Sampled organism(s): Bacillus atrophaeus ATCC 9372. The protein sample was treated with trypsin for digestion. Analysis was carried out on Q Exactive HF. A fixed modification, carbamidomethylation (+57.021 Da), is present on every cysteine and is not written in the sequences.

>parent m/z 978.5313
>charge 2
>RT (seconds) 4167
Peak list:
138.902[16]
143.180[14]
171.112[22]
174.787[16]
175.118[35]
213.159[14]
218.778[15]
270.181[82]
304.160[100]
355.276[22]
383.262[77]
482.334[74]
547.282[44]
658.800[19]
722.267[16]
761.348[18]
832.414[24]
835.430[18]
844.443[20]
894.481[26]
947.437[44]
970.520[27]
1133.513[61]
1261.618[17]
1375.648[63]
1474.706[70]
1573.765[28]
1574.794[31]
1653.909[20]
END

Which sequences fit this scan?
AVVIVVNKWDAVDKDER
Confidence: 99%

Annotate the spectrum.
175.118 is y1 | 304.160 is y2 | 547.282 is y4 | 832.414 is y7 | 947.437 is y8 | 1133.513 is y9 | 1261.618 is y10 | 1375.648 is y11 | 1474.706 is y12 | 171.112 is b2 | 270.181 is b3 | 383.262 is b4 | 482.334 is b5 | 835.430 is y14-NH3 2+ | 213.159 is int VI